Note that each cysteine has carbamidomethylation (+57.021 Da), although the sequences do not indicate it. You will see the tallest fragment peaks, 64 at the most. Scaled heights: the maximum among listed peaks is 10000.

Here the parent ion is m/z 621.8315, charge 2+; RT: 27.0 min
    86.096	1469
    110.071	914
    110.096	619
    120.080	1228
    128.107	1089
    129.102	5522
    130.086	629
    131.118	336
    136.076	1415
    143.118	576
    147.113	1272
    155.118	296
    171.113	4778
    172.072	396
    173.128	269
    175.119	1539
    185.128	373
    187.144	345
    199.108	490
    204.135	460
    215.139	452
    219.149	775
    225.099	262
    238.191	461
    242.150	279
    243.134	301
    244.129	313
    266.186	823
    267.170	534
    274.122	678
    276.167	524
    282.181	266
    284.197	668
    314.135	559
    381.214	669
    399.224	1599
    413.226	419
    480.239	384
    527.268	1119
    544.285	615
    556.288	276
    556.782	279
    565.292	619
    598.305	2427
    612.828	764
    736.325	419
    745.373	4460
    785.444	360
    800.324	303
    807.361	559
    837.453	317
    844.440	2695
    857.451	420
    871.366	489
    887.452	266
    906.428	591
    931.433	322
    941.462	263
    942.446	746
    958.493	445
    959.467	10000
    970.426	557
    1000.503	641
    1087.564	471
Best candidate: [+42.0106]-LKDVFANHTR
Match confidence: 70%
Close rivals: anything else 30%
Neutral mass: 1241.648 Da
Fragment ions:
imm. L/I	86.10
imm. H	110.07
imm. F	120.08
a(1)	128.11
y(1)	175.12
internal KD	244.13
b(2)-H2O	266.19
b(2)-NH3	267.17
y(2)	276.17
b(2)	284.20
b(3)-H2O	381.21
b(3)	399.22
y(3)	413.23
y(8)++	480.24
y(4)	527.27
y(9)++	544.29
y(5)	598.31
precursor-H2O++	612.83
y(6)	745.37
y(7)	844.44
y(8)-H2O	941.46
y(8)-NH3	942.45
y(8)	959.47
y(9)	1087.56

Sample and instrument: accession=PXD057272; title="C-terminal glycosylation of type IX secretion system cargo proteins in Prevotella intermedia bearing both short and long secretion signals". The sample is from Prevotella intermedia ATCC 25611 = DSM 20706. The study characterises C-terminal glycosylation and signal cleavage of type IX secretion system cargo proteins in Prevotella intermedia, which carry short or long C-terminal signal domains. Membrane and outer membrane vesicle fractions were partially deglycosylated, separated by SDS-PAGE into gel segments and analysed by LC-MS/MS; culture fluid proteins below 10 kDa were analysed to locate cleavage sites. Experimental condition: strain: ATCC 25611; medium: brain-heart infusion and tryptic soy broth with hemin, vitamin K and cysteine; time: 24 h growth. Protein digestion was performed with trypsin. Acquisition was done on Orbitrap Fusion Lumos.